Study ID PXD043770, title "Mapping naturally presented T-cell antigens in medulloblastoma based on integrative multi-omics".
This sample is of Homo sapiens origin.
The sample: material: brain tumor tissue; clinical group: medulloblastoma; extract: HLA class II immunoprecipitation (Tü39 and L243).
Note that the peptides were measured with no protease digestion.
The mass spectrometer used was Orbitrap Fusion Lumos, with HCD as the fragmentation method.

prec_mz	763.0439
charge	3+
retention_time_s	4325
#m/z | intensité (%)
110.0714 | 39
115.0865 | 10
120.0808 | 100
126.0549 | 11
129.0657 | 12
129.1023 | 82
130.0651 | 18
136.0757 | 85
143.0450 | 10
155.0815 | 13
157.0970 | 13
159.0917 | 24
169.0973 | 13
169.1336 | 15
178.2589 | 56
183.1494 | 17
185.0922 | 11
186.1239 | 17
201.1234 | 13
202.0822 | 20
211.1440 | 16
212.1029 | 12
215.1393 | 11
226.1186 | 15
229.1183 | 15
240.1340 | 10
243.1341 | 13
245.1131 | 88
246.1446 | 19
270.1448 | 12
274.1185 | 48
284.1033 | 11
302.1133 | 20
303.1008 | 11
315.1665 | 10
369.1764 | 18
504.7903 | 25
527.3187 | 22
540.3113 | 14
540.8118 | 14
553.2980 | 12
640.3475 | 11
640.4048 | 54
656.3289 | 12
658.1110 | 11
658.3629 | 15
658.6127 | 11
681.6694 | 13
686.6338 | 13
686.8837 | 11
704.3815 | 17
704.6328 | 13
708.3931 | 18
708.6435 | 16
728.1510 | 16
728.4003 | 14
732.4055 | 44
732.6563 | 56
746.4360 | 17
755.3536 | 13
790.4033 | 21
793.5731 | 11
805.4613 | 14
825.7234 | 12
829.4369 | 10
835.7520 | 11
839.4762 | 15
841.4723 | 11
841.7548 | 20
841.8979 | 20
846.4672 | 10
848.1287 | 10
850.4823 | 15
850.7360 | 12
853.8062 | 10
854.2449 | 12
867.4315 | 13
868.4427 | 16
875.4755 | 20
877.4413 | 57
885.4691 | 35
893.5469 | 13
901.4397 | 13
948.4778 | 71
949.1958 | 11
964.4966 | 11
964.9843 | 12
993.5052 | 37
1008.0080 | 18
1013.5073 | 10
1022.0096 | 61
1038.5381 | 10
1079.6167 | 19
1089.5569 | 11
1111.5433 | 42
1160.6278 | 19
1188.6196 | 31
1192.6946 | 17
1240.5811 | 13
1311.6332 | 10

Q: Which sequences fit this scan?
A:
* DWSGRKVFAEYASFRLEPE, firm, 99%

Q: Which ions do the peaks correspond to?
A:
245.1131 → y2
790.4033 → y6
877.4413 → y7
948.4778 → y8
1111.5433 → y9
1240.5811 → y10
1311.6332 → y11
993.5052 → y17^2+
302.1133 → b2
829.4369 → b7
1022.0096 → b17^2+
284.1033 → b2-H2O
1013.5073 → b17-NH3^2+
274.1185 → a2
120.0808 → imm(F)
136.0757 → imm(Y)
159.0917 → imm(W)

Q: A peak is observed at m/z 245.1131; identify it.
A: Assignment for m/z 245.1131: y2, i.e. the last 2 residues (PE), charge 1+.

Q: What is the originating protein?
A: Angiopoietin-related protein 2 (ANGPTL2, Q9UKU9), residues 371 to 389.

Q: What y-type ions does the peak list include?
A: y2, y6, y7, y8, y9, y10, y11 and y17.